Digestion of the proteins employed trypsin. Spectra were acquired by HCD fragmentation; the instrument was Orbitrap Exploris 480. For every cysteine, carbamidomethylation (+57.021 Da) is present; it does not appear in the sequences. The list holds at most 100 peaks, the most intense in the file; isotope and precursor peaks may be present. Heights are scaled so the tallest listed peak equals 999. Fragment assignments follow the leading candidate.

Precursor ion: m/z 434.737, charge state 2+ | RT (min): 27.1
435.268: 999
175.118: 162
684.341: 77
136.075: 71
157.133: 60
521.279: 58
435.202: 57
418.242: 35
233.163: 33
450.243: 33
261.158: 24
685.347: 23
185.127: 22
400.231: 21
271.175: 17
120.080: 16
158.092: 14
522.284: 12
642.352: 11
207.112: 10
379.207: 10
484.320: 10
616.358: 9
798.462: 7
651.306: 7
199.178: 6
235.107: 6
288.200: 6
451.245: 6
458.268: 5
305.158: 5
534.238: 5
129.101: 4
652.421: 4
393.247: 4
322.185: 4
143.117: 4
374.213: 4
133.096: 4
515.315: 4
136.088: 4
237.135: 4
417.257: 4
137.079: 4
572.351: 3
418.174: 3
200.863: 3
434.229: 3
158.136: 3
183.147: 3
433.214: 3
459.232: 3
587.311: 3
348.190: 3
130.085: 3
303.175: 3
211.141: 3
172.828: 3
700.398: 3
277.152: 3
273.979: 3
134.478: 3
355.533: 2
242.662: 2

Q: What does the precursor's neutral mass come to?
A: It comes to 867.459 Da, via (m/z − 1.00728) × 2.

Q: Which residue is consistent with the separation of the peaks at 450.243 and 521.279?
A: For a gap of 71.036, the match is alanine (A), with residue mass 71.037.

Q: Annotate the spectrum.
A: y1 +R (175.118); y2 +F (322.185); y3 +G (379.207); y4 +A (450.243); y5 +A (521.279); y6 +Y (684.341); b2 +AL (185.127); b3 +Y (348.190); y1-NH3 (158.092); y2-NH3 (305.158); a2 (157.133); internal YA-CO (207.112); internal YA (235.107); internal LY (277.152); imm F (120.080); imm Y (136.075); imm Y 13C (137.079); a2 13C (158.136); y4 13C (451.245); y5 13C (522.284); y6 13C (685.347)

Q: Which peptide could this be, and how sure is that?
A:
1) ALYAAGFR: 99%